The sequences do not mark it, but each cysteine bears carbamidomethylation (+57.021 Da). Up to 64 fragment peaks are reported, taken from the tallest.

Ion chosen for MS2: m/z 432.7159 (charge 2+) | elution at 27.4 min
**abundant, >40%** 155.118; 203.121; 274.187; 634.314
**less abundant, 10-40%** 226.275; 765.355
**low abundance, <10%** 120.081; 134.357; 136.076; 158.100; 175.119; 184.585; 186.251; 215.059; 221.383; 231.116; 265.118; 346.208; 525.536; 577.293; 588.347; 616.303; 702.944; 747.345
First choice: VMGTSDVR
Certainty: high, 99%
Modifications: none; Monoisotopic mass: 863.4171 Da; Precursor mass error: +0.2 ppm; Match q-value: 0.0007; Observed mass: 863.417 Da
Peak annotations: {"175.119": "y1", "203.121": "a2", "231.116": "b2", "274.187": "y2", "577.293": "y5", "616.303": "y6-H2O", "634.314": "y6", "747.345": "y7-H2O", "765.355": "y7"}

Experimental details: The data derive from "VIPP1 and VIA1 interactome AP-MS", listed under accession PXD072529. Organisms in this study: Synechocystis sp. PCC 6803 and Chlamydomonas reinhardtii. Recorded for this sample: extract: co-immunoprecipitation eluate, in-gel trypsin digest. Proteins were digested with trypsin. MS/MS fragmentation: HCD.